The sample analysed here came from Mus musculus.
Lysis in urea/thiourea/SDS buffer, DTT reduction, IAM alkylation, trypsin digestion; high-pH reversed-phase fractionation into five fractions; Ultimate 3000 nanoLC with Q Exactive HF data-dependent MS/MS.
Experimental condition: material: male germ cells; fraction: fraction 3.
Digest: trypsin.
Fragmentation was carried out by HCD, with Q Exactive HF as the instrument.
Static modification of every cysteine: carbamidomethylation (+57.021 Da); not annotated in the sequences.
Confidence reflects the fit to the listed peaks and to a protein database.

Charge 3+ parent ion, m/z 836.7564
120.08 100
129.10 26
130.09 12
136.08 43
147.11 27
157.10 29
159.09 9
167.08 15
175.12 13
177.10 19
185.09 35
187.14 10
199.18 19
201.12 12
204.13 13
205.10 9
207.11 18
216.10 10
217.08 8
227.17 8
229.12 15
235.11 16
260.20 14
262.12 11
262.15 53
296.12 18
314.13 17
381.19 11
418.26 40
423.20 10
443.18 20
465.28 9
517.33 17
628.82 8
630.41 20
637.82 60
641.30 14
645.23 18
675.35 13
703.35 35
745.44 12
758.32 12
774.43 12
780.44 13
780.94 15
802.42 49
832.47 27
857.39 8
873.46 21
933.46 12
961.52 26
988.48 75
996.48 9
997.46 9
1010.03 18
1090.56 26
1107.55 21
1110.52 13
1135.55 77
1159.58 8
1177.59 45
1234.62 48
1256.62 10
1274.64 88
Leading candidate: AYLFAHVADFVPSEESDLVGTLK (confidence 99%)
Mods: none | Calculated monoisotopic mass: 2507.2584 Da | Mass error: -4.4 ppm | Intensity explained: 79% | Bonds covered: 17 of 22 | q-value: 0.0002 | Source protein: Pre-rRNA-processing protein TSR1 homolog (Tsr1, Q5SWD9) | Residues whose order the peaks leave open: A1-Y2, L3-H6, G20-T21
Fragment matches:
120.08 100 imm F
129.10 26 y1-H2O
130.09 12 y1-NH3
136.08 43 imm Y
147.11 27 y1
157.10 29 internal-VG
159.09 9 ?
167.08 15 internal-PS-H2O
175.12 13 ?
177.10 19 ?
185.09 35 internal-PS
187.14 10 ?
199.18 19 ?
201.12 12 y4-NH3++
204.13 13 ?
205.10 9 ?
207.11 18 a2
216.10 10 ?
217.08 8 internal-SE
227.17 8 ?
229.12 15 internal-DL
235.11 16 b2
260.20 14 y2
262.12 11 ?
262.15 53 ?
296.12 18 internal-PSE-H2O
314.13 17 internal-PSE
381.19 11 ?
418.26 40 y4
423.20 10 internal-HVAD
443.18 20 internal-PSEE
465.28 9 ?
517.33 17 y5
628.82 8 y12-H2O++
630.41 20 y6
637.82 60 y12++
641.30 14 ?
645.23 18 internal-PSEESD
675.35 13 a6
703.35 35 b6
745.44 12 y7
758.32 12 ?
774.43 12 a7
780.44 13 ?
780.94 15 ?
802.42 49 b7
832.47 27 y8
857.39 8 ?
873.46 21 b8
933.46 12 ?
961.52 26 y9
988.48 75 b9
996.48 9 ?
997.46 9 ?
1010.03 18 ?
1090.56 26 y10
1107.55 21 a10
1110.52 13 ?
1135.55 77 b10
1159.58 8 y11-H2O
1177.59 45 y11
1234.62 48 b11
1256.62 10 y12-H2O
1274.64 88 y12